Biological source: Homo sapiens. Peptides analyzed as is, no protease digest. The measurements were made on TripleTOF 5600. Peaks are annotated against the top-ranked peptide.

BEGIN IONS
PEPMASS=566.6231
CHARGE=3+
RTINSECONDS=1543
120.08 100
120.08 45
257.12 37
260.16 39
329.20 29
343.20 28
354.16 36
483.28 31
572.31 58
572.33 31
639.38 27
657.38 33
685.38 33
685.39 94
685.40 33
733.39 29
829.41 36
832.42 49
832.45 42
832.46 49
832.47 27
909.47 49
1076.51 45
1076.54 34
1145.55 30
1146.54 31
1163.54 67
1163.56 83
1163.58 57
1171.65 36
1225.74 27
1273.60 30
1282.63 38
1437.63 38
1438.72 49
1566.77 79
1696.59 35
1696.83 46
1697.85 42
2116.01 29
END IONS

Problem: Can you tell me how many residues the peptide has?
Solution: A total of 14 residues.

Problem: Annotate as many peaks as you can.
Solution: 260.16: y_2 +QI | 572.31: b_5 | 685.40: b_6 +L | 343.20: b_6 2+ | 832.47: b_7 +F | 1076.54: b_9 +ED | 1163.58: b_10 +S | 1438.72: b_12 +FQ | 1566.77: b_13 +Q | 1145.55: b_10-H2O | 1146.54: b_10-NH3 | 1697.85: precursor | 120.08: F immonium

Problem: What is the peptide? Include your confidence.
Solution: VSRQTLFEDSFQQI, very strong

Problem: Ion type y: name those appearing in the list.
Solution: y2.

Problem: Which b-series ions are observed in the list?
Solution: b5, b6, b7, b9, b10, b12 and b13.